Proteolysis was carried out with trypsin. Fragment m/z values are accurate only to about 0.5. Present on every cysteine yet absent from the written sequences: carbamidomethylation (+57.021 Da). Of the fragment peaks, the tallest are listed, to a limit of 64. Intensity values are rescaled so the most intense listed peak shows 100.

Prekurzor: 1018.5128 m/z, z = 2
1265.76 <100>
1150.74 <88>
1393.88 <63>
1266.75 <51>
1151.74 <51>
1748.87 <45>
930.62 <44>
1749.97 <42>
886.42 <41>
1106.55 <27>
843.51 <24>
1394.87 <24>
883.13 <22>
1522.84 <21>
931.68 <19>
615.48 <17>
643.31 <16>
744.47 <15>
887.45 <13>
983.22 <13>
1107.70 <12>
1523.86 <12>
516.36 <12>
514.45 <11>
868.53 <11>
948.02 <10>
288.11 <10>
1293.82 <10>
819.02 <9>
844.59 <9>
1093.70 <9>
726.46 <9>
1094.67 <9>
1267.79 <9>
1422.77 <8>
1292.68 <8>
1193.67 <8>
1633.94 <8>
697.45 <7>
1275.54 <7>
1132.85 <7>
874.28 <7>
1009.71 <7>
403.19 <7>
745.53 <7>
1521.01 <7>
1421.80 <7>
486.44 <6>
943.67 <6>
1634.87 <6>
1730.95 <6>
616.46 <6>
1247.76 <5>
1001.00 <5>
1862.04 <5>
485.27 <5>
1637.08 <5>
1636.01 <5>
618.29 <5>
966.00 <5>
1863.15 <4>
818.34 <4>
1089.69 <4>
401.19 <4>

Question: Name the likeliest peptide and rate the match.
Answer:
- AAEELEKDGYSVEVIDLR (99%)

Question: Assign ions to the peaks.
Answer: 1265.76 (y11), 1150.74 (y10), 1393.88 (y12), 1266.75 (y11 iso1), 1151.74 (y10 iso1), 1748.87 (b16), 930.62 (y8), 1749.97 (b16 iso1), 886.42 (b8), 1106.55 (b10), 843.51 (y7), 1394.87 (y12 iso1), 883.13 (y15++), 1522.84 (y13), 931.68 (y8 iso1), 615.48 (y5), 643.31 (b6), 744.47 (y6), 887.45 (b8 iso1), 983.22 (y17++), 1107.70 (b10 iso1), 1523.86 (y13 iso1), 516.36 (y4), 514.45 (b5), 868.53 (b8-H2O), 288.11 (y2), 844.59 (y7 iso1), 1093.70 (y9), 726.46 (y6-H2O), 1292.68 (b12), 1193.67 (b11), 1633.94 (b15), 697.45 (y12++), 1275.54 (b12-NH3), 1009.71 (precursor-H2O++), 403.19 (y3), 745.53 (y6 iso1), 1421.80 (b13), 486.44 (a5), 943.67 (b9), 1634.87 (b15 iso1), 1730.95 (b16-H2O), 616.46 (y5 iso1), 1247.76 (y11-H2O), 1862.04 (b17), 1863.15 (b17 iso1), 401.19 (b4)

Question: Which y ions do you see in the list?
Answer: y2, y3, y4, y5, y6, y7, y8, y9, y10, y11, y12, y13, y15 and y17.

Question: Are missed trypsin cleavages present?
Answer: n = 1; after K7.

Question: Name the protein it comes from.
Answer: Pyruvate dehydrogenase E1 component subunit beta (pdhB, P0A0A3), residues 220 to 237; it is shared, with other genes numbering 1.

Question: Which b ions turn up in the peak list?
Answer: b4, b5, b6, b8, b9, b10, b11, b12, b13, b15, b16 and b17.